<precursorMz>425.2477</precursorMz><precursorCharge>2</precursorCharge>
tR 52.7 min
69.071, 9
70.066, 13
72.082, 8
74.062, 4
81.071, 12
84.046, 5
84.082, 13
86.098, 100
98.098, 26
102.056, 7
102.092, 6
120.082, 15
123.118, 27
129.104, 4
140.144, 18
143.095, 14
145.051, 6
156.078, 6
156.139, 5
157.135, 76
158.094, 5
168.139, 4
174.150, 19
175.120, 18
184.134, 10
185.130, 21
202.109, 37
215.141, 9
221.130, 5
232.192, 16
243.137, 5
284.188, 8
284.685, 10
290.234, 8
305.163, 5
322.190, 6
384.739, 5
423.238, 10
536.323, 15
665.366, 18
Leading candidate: ALELTFR
Probability correct: 99%
Lower-ranked matches: none found
Modifications: none
Molecular formula: C39H64N10O11
Precursor error: +6.2 ppm
Intensity explained: 53%
Bonds covered: 5 of 6
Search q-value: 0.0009
Source protein: ATP-dependent protease ATP-binding subunit ClpC2 (MSMEI_2723, I7G7G0)
Neutral mass: 848.481 Da
Peaks accounted for:
m/z 175.120: y1
m/z 322.190: y2
m/z 423.238: y3
m/z 536.323: y4
m/z 665.366: y5
m/z 185.130: b2
m/z 158.094: y1-17
m/z 305.163: y2-17
m/z 157.135: a2
m/z 215.141: LT internal
m/z 243.137: LE internal
m/z 74.062: imm(T)
m/z 84.046: imm(E-18)
m/z 86.098: imm(L/I)
m/z 102.056: imm(E)
m/z 120.082: imm(F)

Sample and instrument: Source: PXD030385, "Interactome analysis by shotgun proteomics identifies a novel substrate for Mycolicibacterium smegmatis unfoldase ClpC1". The sample under study is from Mycolicibacterium smegmatis MC2 155. Sample details: strain: MC2155; treatment: anti-FLAG co-immunoprecipitation. Cleaved with trypsin. Which instrument? Q Exactive.